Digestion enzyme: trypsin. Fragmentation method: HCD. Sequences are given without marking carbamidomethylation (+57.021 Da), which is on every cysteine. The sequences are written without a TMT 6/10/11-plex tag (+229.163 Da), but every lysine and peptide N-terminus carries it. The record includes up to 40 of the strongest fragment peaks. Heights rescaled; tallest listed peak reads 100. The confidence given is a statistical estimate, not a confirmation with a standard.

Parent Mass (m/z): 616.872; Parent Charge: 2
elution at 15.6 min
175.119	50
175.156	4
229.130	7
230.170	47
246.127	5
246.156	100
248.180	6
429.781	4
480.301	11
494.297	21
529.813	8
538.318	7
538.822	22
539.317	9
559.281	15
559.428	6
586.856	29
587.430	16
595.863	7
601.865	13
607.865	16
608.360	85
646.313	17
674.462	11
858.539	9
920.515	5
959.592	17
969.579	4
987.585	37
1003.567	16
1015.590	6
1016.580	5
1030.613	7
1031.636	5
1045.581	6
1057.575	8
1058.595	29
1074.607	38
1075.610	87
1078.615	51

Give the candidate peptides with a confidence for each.
KSPSEAR
Confidence in the match: probable, 85%
Runners-up: something else - unlikely, 15%

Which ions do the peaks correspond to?
| m/z | ion |
|---|---|
| 175.12 | y1 |
| 229.13 | y2-NH3 |
| 230.17 | whole tag |
| 246.16 | y2 |
| 429.78 | b4²⁺ |
| 494.30 | b5²⁺ |
| 529.81 | b6²⁺ |
| 559.28 | y5 |
| 559.43 | a1 |
| 587.43 | b1 |
| 607.87 | prec-H2O²⁺ |
| 608.36 | prec-NH3²⁺ |
| 646.31 | y6 |
| 674.46 | b2 |
| 858.54 | b4 |
| 959.59 | a5 |
| 969.58 | b5-H2O |
| 987.59 | b5 |

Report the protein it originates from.
Microtubule-associated protein 1B (MAP1B, P46821, Homo sapiens), residues 2071 to 2077 (shared; other genes: 1).

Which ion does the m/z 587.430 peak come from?
The ion observed at m/z 587.430 is b1. It represents the first residue (K), charge 1+.

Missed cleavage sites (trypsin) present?
The count is 1, after K1.

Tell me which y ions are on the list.
y1, y2, y5 and y6.